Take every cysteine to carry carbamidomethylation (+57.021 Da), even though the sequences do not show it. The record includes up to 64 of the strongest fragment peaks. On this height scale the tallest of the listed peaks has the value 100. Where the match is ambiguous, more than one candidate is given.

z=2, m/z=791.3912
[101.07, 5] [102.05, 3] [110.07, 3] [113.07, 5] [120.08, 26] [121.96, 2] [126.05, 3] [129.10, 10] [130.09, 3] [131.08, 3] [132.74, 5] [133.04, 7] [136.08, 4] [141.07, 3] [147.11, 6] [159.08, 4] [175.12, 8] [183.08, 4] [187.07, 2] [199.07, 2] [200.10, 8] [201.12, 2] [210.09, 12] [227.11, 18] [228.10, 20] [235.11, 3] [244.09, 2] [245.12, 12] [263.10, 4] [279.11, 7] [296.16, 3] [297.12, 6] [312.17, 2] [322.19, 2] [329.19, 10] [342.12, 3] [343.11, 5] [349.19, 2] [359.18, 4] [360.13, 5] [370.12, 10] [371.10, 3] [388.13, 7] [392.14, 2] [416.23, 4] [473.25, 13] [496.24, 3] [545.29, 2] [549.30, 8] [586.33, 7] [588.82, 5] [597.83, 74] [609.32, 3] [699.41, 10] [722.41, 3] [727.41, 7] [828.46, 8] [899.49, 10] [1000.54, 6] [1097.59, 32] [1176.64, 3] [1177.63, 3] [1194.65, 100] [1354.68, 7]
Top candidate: (+26)-NSCPPTAELLGSPGR, probable
Modified residues: an acetaldehyde adduct on the N-terminus; Monoisotopic mass: 1580.7617 Da; Error: +3.9 ppm; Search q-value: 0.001
Identified fragments: 102.05 = E immonium, 113.07 = a_1, 133.04 = C(cam) immonium, 141.07 = b_1, 175.12 = y_1, 200.10 = a_2, 210.09 = b_2-H2O, 228.10 = b_2, 296.16 = int. PPT, 312.17 = y_3-NH3, 329.19 = y_3, 360.13 = a_3, 370.12 = b_3-H2O, 371.10 = b_3-NH3, 388.13 = b_3, 416.23 = y_4, 473.25 = y_5, 496.24 = int. PPTAE, 549.30 = y_11++, 586.33 = y_6, 588.82 = y_12-H2O++, 597.83 = y_12++, 609.32 = int. PPTAEL, 699.41 = y_7, 828.46 = y_8, 899.49 = y_9, 1000.54 = y_10, 1097.59 = y_11, 1176.64 = y_12-H2O, 1177.63 = y_12-NH3, 1194.65 = y_12, 1354.68 = y_13

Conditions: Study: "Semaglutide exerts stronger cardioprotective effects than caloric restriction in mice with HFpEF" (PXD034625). The sample analysed here came from Mus musculus. Aged female mice were fed a high-fat diet with angiotensin II infusion to model HFpEF, then treated with semaglutide, vehicle or pair feeding, and compared with chow controls. Left ventricle and plasma proteomes were measured. The sample: material: blood plasma. Digest: trypsin. Fragmentation mode: HCD.